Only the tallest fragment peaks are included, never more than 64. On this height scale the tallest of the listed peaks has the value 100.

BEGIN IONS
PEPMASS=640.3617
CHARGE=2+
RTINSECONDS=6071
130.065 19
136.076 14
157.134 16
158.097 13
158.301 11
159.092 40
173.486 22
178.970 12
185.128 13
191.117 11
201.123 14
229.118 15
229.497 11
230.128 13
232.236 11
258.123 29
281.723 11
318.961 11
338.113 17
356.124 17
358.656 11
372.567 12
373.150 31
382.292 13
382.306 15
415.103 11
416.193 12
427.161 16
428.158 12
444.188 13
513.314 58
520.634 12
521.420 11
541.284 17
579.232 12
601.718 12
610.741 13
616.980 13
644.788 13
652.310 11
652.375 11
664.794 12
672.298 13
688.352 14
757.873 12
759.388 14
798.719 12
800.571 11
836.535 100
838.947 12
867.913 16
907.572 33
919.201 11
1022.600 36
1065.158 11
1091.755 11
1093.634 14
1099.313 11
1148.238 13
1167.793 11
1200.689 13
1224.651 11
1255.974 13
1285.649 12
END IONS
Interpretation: WADAPLLPGALR, 0.90
Elemental formula: C60H94N16O15
Calculated monoisotopic mass: 1278.7085 Da
Mass error: +0.3 ppm
Backbone bonds with an ion: 5 of 11
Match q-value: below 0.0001
Protein: riboflavin kinase (CHLRE_06g311600v5, A8IM09)
Location: 90-101
Species: Chlamydomonas reinhardtii
Measured neutral mass: 1278.709 Da
Matched peaks:
- y8+, 836.535
- y5+, 513.314
- immonium W, 159.092
- y10+, 1022.600
- y9+, 907.572
- b3+, 373.150
- b2+, 258.123
- y11+, 1093.634
- b4+, 444.188
- a2+, 230.128
- a4+, 416.193

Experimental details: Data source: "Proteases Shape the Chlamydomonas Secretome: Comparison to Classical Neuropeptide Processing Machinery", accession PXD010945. Biological source: Chlamydomonas reinhardtii. Sample details: material: soluble secretome of mating gametes; extract: SDS-PAGE gel slice, tryptic digest. The enzyme used for digestion was trypsin. Instrument of acquisition: Orbitrap Fusion.